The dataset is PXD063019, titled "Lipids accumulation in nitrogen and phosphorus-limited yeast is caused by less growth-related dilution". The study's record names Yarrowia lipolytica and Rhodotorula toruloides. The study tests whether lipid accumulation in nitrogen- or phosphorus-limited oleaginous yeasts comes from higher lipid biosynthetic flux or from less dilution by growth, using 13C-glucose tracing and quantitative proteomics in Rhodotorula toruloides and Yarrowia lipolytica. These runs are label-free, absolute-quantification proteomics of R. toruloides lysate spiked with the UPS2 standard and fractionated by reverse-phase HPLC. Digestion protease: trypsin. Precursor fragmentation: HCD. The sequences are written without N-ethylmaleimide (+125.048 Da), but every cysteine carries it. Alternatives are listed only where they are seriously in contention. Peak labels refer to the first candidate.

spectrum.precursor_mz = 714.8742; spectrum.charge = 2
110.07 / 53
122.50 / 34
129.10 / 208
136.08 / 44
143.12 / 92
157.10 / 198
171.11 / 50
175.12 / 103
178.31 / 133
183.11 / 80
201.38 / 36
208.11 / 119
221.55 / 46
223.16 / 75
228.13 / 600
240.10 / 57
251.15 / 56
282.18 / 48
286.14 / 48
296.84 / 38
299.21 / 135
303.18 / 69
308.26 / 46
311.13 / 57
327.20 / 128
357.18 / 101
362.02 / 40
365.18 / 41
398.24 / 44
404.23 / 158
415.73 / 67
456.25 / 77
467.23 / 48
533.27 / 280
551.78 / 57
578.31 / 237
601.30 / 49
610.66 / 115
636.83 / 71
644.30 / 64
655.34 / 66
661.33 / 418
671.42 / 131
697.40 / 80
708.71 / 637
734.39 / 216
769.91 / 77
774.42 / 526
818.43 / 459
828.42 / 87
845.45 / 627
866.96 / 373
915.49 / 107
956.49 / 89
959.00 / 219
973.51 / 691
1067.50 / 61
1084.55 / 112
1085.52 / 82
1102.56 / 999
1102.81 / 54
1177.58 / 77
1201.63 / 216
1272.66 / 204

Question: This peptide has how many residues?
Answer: Its length is 13 residues.

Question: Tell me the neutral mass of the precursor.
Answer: 1427.734 Da. Working: subtract the proton mass 1.00728 from the m/z, then multiply by 2.

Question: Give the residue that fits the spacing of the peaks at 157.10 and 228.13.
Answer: The observed gap, 71.03, agrees with the residue mass of alanine (A), 71.04.

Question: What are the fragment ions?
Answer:
* 1102.56 = y9
* 973.51 = y8
* 845.45 = y7
* 228.13 = b3
* 774.42 = y6
* 661.33 = y5
* 533.27 = y4
* 1201.63 = y10
* 129.10 = a2
* 1272.66 = y11
* 157.10 = b2
* 404.23 = y3
* 299.21 = a4
* 327.20 = b4
* 1084.55 = y9-H2O
* 175.12 = y1
* 357.18 = int. VEQ
* 143.12 = int. VA-CO
* 956.49 = y8-NH3
* 828.42 = y7-NH3
* 1085.52 = y9-NH3
* 456.25 = b5
* 636.83 = y11++
* 303.18 = y2
* 655.34 = b7
* 644.30 = y5-NH3
* 551.78 = y9++
* 171.11 = int. VA
* 601.30 = y10++

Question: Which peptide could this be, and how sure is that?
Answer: GVAVEQALQETQR (99%)

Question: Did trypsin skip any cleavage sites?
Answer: No site was missed.

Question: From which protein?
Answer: Actin cytoskeleton-regulatory complex protein PAN1 (RHTO0S_09e05666g, A0A061B9I6, Rhodotorula toruloides), residues 678 to 690 (other genes whose proteins hold it: 1).

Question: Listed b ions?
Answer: b2, b3, b4, b5 and b7.

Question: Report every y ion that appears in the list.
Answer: y1, y2, y3, y4, y5, y6, y7, y8, y9, y10 and y11.